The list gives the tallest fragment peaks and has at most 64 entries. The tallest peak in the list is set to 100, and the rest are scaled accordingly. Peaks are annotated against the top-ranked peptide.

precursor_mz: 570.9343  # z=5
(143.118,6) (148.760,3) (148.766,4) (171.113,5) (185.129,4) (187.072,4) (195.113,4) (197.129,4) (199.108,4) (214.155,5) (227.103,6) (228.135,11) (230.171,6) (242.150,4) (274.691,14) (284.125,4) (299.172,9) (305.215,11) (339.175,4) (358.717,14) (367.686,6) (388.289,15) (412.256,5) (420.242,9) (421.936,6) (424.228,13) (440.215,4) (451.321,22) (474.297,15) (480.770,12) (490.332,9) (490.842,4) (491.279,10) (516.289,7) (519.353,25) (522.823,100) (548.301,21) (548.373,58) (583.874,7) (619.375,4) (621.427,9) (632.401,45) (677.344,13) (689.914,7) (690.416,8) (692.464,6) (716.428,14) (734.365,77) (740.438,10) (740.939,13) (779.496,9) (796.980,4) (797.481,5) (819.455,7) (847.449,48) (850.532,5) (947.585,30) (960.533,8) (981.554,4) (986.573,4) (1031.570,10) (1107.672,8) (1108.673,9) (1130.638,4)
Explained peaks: 143.12 [internal GL-CO], 171.11 [internal GL], 185.13 [internal LA], 187.07 [internal GE], 199.11 [internal PE-CO], 214.16 [internal QI-CO], 227.10 [internal PE], 228.14 [internal VQ], 242.15 [internal QI], 274.69 [y2(2+)], 284.13 [internal PEG], 299.17 [internal AVQ], 305.22 [whole tag], 412.26 [internal LAVQ], 420.24 [b1], 421.94 [y6(3+)], 451.32 [y1], 490.33 [internal GK[+304.2071]], 490.84 [y3(2+)], 491.28 [b2], 519.35 [y4(2+)], 548.30 [b3], 548.37 [y2], 583.87 [y5(2+)], 619.38 [internal EGK[+304.2071]], 632.40 [y6(2+)], 677.34 [b4], 689.91 [y7(2+)], 690.42 [y7(2+) iso1], 716.43 [internal PEGK[+304.2071]], 734.37 [b5], 740.44 [y8(2+)], 740.94 [y8(2+) iso1], 796.98 [y9(2+)], 797.48 [y9(2+) iso1], 819.46 [a6], 847.45 [b6], 960.53 [b7], 1031.57 [b8], 1130.64 [b9]
Matches: {"[+304.2071]-DAGEGLLAVQITDPEGK[+304.2071]PK[+304.2071]": 0.99}
Mods: a TMTpro tag on the N-terminus, a TMTpro tag on K17 and a TMTpro tag on K19 | Molecular formula: C108[13C]21H215N25[15N]6O39 | Calculated monoisotopic mass: 2849.6320 Da | Precursor mass error: +1.1 ppm | Explained intensity: 65% | Bond coverage: 18 of 18 | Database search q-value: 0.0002 | Measured neutral mass: 2849.635 Da

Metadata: Material from Mus musculus was analysed. Reduction, alkylation, SP3 cleanup, trypsin/Lys-C digestion, TMTpro-16plex labelling, pooling, basic pH reverse-phase fractionation (24 fractions, 12 analysed), stage-tip desalting, LC-MS/MS on Orbitrap Eclipse. Conditions of this sample: multiplex: pooled TMTpro-16plex channels of mixed experimental conditions. The protease here was trypsin. These are HCD spectra acquired on Orbitrap Eclipse.